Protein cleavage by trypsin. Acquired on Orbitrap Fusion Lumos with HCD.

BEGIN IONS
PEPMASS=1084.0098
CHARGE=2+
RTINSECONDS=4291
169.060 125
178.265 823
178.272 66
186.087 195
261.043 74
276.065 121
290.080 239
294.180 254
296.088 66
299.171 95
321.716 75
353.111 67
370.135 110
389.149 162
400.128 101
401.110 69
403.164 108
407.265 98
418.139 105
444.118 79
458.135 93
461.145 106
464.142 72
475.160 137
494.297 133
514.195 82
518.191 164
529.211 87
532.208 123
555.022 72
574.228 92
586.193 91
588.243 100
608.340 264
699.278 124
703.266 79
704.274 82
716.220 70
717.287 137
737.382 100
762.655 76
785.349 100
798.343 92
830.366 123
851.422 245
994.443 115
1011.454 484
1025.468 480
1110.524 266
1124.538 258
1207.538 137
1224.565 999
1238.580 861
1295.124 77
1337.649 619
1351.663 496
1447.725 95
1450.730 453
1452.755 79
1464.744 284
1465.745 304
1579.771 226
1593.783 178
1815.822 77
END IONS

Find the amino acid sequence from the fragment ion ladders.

Precursor m/z 1084.0098, charge 2+, neutral mass 2166.005 Da.

y series read C-terminus first; origin at water plus a proton (19.018):
y2 294.180: +275.162 = a gap, perhaps F + K
y3 407.265: +113.085 = L/I
y4 494.297: +87.032 = S
y5 608.340: +114.043 = N
y6 737.382: +129.042 = E
y7 851.422: +114.040 = N
y8 1011.454: +160.032 = C(+57.02)
y9 1110.524: +99.070 = V
y10 1238.580: +128.056 = Q
y11 1351.663: +113.083 = L/I
y12 1464.744: +113.081 = L/I
y13 1593.783: +129.039 = E
Subtracting the last y ion from MH+: 573.23 = an unresolved gap

The b ions, taken from the N-terminus, build up from a proton (1.007):
b2 186.087: +185.080 = a gap, perhaps A + N, or G + Q
b4 461.145: +275.058 = a gap, perhaps C(+57.02) + D
b5 574.228: +113.083 = L/I
b6 703.266: +129.038 = E

Together the steps give {185.080}{275.058}LELLQVC[+57.0215]NENSL{275.162}, with each open stretch written as its mass. Read L as L or I.

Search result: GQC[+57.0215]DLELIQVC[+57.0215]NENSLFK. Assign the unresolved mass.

GQ accounts for the 185.080 gap (calc. 185.080).
C[+57.0215]D accounts for the 275.058 gap (calc. 275.058).
FK accounts for the 275.162 gap (calc. 275.163).
The whole peptide comes to 2166.009 Da, against 2166.005 measured.

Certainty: 99%
Peaks accounted for:
- y2 +FK, 294.180
- y3 +L, 407.265
- y4 +S, 494.297
- y5 +N, 608.340
- y6 +E, 737.382
- y7 +N, 851.422
- y8 +C[+57.0215], 1011.454
- y9 +V, 1110.524
- y10 +Q, 1238.580
- y11 +I, 1351.663
- y12 +L, 1464.744
- y13 +E, 1593.783
- b2 +GQ, 186.087
- b4 +C[+57.0215]D, 461.145
- b5 +L, 574.228
- b6 +E, 703.266
- y12-NH3, 1447.725
- b2-NH3, 169.060
- b4-NH3, 444.118
- b7-H2O, 798.343
- internal C[+57.0215]DL, 389.149
- internal C[+57.0215]DLE, 518.191
- y12 isotope, 1465.745